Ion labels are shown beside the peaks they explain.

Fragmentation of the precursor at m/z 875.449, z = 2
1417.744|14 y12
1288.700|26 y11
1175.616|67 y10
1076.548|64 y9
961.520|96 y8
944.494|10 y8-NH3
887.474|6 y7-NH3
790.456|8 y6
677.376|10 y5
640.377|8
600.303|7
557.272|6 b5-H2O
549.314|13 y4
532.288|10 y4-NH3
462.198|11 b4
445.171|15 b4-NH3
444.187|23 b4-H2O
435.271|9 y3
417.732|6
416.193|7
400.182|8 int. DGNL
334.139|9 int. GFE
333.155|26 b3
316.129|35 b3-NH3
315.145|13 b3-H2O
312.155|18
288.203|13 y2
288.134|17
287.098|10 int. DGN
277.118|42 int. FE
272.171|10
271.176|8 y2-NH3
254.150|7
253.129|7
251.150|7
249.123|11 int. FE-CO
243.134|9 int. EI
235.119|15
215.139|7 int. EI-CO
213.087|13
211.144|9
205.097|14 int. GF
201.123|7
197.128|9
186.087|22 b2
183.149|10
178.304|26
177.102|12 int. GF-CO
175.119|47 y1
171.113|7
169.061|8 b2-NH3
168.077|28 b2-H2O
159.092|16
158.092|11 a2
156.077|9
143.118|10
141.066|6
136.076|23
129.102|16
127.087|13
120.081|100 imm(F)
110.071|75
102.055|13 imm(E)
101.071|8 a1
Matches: {"QGFEIVDGNLQNFIR": 0.99}
Modifications: none; Chemical formula: C78H120N22O24; Matched intensity: 70%; Cleavages seen: 12 of 14; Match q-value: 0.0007; Taxon: Scylla paramamosain; Observed mass: 1748.883 Da

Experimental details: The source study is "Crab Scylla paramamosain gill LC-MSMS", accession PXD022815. Species: Scylla paramamosain. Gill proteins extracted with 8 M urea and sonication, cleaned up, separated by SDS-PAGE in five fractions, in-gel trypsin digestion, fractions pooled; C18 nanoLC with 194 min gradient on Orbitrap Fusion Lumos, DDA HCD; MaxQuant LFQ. The proteins underwent trypsin digestion. Which instrument and fragmentation? Orbitrap Fusion Lumos and HCD.